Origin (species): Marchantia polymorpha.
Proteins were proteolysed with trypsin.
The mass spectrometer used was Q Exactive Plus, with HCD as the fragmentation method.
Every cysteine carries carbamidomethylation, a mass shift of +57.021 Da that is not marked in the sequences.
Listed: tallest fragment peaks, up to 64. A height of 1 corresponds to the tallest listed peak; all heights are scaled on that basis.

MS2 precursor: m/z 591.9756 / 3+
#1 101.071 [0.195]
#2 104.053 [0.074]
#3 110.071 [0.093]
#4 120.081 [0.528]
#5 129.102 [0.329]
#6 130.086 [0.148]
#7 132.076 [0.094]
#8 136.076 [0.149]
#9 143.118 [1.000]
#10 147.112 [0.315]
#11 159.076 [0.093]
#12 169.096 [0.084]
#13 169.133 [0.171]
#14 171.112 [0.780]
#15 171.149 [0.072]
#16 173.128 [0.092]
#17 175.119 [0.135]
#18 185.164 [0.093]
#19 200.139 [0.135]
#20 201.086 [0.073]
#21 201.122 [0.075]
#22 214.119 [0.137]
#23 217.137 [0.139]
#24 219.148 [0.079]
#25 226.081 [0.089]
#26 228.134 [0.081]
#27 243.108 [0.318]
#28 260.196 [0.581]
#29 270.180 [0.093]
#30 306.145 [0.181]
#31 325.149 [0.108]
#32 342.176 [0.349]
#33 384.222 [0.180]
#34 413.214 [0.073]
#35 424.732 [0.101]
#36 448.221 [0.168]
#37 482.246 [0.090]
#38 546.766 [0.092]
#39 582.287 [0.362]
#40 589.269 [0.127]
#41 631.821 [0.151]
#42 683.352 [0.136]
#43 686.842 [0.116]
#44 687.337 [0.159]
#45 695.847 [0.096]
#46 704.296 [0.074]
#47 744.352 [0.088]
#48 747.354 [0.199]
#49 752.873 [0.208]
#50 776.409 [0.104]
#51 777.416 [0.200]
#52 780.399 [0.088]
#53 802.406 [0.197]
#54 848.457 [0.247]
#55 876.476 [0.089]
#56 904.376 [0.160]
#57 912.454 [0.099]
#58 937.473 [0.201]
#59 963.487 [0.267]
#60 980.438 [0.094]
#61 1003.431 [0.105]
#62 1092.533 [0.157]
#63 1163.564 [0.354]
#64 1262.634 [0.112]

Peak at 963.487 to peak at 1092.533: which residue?
The distance between the peaks is 129.046, which fits the residue mass of glutamate (E), 129.043.

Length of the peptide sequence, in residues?
A total of 16 residues.

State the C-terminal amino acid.
That is lysine (K).

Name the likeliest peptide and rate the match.
AVVNQVAEN(deam)GYRPDLK (secure)

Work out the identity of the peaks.
143.118 a2 | 171.112 b2 | 260.196 y2 | 582.287 y10++ | 1163.564 y10 | 342.176 int. VNQ | 129.102 y1-H2O | 243.108 int. NQ | 147.112 y1 | 963.487 y8 | 848.457 y7 | 752.873 y13++ | 802.406 y14++ | 101.071 imm(Q) | 384.222 b4 | 687.337 y12-NH3++ | 1092.533 y9 | 631.821 y11++ | 136.076 imm(Y) | 130.086 y1-NH3 | 214.119 int. VN | 200.139 int. QV-CO | 686.842 y12-H2O++ | 1262.634 y11 | 424.732 y7++ | 695.847 y12++ | 270.180 b3 | 546.766 y9++ | 482.246 y8++ | 744.352 y13-NH3++ | 228.134 int. QV | 201.086 int. AE | 413.214 int. NQVA